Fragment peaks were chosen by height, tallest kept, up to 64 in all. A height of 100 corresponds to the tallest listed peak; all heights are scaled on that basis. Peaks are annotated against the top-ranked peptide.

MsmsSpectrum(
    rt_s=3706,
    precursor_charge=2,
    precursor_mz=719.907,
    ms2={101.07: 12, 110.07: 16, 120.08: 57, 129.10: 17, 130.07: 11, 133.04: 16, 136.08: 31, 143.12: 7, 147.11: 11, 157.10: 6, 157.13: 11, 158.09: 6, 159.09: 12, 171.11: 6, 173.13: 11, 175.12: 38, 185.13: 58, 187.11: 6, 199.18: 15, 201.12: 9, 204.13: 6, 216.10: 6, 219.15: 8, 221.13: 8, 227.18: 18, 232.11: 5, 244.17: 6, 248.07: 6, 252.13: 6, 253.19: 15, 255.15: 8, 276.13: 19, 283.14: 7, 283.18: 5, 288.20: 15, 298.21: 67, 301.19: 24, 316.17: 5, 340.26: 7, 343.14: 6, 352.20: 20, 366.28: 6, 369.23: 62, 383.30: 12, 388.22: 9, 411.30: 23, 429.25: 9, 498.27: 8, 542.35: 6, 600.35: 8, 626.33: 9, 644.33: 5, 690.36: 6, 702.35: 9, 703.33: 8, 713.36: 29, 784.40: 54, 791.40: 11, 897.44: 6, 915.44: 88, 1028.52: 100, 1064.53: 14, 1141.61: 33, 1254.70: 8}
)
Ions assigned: 101.07 [imm. Q], 157.13 [a2], 158.09 [y1-NH3], 175.12 [y1], 185.13 [b2], 199.18 [int LI-CO], 216.10 [int SQ], 227.18 [int LI], 255.15 [y2-NH3], 298.21 [b3], 316.17 [int LMA], 340.26 [int LIL], 352.20 [y3-NH3], 369.23 [y3], 383.30 [a4], 411.30 [b4], 429.25 [int ILMA], 498.27 [y4], 626.33 [y5], 713.36 [y6], 784.40 [y7], 915.44 [y8], 1028.52 [y9], 1141.61 [y10], 1254.70 [y11]
Top hit: IALILMASQEPPR (0.99)
Elemental formula: C64H111N17O18S | Calculated monoisotopic mass: 1437.8014 Da | From protein: von Willebrand factor (VWF, A0A6J2D4I9) | Taxon: Zalophus californianus | Residues whose order the peaks leave open: I1-A2

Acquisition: The sample derives from Zalophus californianus. Conditions of this sample: material: plasma, undepleted. Proteins were digested with trypsin. Mass spectrometer: Orbitrap Fusion Lumos.